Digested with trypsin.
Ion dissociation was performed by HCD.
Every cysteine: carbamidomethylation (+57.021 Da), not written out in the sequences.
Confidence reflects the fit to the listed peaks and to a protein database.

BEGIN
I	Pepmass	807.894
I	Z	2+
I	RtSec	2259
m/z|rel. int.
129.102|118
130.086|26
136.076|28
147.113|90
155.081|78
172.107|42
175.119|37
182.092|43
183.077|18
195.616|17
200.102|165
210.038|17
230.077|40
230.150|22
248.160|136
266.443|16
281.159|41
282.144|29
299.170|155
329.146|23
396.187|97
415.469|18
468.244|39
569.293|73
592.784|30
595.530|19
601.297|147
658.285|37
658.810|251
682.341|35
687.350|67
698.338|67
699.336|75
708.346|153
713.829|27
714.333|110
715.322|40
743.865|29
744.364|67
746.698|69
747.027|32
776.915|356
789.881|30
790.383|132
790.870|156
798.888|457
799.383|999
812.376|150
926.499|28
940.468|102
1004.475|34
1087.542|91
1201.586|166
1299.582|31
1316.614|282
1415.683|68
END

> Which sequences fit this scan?
QAVN[Deamidated]NFKNETGYTK (confident)

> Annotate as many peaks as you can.
m/z 147.113: y1
m/z 248.160: y2
m/z 468.244: y4
m/z 569.293: y5
m/z 698.338: y6
m/z 812.376: y7
m/z 940.468: y8
m/z 1087.542: y9
m/z 1201.586: y10
m/z 601.297: y10(2+)
m/z 1316.614: y11
m/z 658.810: y11(2+)
m/z 1415.683: y12
m/z 708.346: y12(2+)
m/z 743.865: y13(2+)
m/z 200.102: b2
m/z 299.170: b3
m/z 129.102: y1-H2O
m/z 130.086: y1-NH3
m/z 230.150: y2-H2O
m/z 592.784: y10-NH3(2+)
m/z 1299.582: y11-NH3
m/z 699.336: y12-H2O(2+)
m/z 182.092: b2-H2O
m/z 183.077: b2-NH3
m/z 281.159: b3-H2O
m/z 282.144: b3-NH3
m/z 396.187: b4-H2O
m/z 658.285: b6-NH3
m/z 172.107: a2
m/z 798.888: p-H2O(2+)
m/z 799.383: p-NH3(2+)
m/z 230.077: internal-N[Deamidated]N
m/z 329.146: internal-VN[Deamidated]N
m/z 136.076: immonium Y